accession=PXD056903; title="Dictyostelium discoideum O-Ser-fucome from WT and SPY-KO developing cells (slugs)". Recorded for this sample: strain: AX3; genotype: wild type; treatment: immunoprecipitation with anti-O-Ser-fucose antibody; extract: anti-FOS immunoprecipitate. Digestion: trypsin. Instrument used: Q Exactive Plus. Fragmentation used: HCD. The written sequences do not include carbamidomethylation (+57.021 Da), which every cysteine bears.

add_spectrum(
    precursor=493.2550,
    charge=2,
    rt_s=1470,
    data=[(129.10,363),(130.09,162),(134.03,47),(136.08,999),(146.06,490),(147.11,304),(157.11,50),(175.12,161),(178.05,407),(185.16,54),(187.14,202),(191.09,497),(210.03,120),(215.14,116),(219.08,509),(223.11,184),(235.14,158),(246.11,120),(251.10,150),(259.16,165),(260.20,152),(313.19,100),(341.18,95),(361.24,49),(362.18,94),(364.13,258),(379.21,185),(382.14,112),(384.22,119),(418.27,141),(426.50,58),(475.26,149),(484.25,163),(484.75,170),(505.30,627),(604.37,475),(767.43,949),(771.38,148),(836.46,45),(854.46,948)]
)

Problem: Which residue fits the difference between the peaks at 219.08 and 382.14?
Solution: Delta = 163.06; match: tyrosine (Y) (residue mass 163.06).

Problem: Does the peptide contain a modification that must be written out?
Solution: No.

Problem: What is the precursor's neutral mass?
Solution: 984.495 Da; that is (m/z − 1.00728) times 2.

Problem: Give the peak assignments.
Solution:
y1 +K: 147.11
y2 +I: 260.20
y3 +T: 361.24
y4 +G: 418.27
y5 +S: 505.30
y6 +V: 604.37
y7 +Y: 767.43
y7++: 384.22
y8 +S: 854.46
b2 +MS: 219.08
b3 +Y: 382.14
y1-H2O: 129.10
y1-NH3: 130.09
y8-H2O: 836.46
b3-H2O: 364.13
a2: 191.09
p-H2O++: 484.25
TI-CO internal: 187.14
TI internal: 215.14
SY-CO internal: 223.11
SGT internal: 246.11
SY internal: 251.10
Imm-Y: 136.08
p-H2O++ 13C: 484.75

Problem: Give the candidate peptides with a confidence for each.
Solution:
- MSYVSGTIK [confident]

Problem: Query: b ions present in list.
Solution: b2 and b3.